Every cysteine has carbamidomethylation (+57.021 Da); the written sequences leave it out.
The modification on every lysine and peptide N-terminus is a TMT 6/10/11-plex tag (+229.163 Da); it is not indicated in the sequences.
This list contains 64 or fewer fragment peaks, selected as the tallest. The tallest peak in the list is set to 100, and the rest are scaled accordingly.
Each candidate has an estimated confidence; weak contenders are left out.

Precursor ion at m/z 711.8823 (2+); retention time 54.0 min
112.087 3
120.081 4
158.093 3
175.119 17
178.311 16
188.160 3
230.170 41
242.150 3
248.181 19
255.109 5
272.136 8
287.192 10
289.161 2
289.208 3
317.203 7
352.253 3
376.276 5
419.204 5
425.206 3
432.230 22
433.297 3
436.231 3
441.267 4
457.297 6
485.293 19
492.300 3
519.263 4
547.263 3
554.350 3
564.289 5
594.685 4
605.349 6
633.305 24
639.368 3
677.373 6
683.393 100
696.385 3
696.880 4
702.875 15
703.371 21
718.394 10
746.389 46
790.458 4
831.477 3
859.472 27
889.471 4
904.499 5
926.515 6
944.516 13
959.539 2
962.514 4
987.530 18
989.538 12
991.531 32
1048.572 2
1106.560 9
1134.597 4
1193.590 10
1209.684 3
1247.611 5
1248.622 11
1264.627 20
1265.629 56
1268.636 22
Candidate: SDSNLIQFNR - secure, 99%
PTMs: only the fixed ones; Formula: C58[13C]4H100N17[15N]O20; Calculated mass: 1421.7466 Da; Explained intensity: 48%; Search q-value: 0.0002; Order not fixed by the main ion series: none
What each peak is:
  175.12 y1
  289.16 y2
  436.23 y3
  564.29 y4
  677.37 y5
  790.46 y6
  904.50 y7
  991.53 y8
  1106.56 y9
  317.20 b1
  432.23 b2
  519.26 b3
  633.31 b4
  746.39 b5
  859.47 b6
  987.53 b7
  1134.60 b8
  158.09 y1-NH3
  272.14 y2-NH3
  419.20 y3-NH3
  547.26 y4-NH3
  289.21 a1
  718.39 a5
  831.48 a6
  959.54 a7
  702.88 parent-H2O²⁺
  703.37 parent-NH3²⁺
  242.15 int(IQ)
  112.09 immonium R-NH3
  120.08 immonium F
  230.17 intact tag

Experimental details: The sample was sourced from Arabidopsis thaliana. Recorded for this sample: strain: Col-4; material: seedlings; genotype: wild type; medium: half-strength Murashige and Skoog, 1% sucrose, agar; fraction: 5. Digest: trypsin. Acquired on Orbitrap Fusion Lumos with HCD.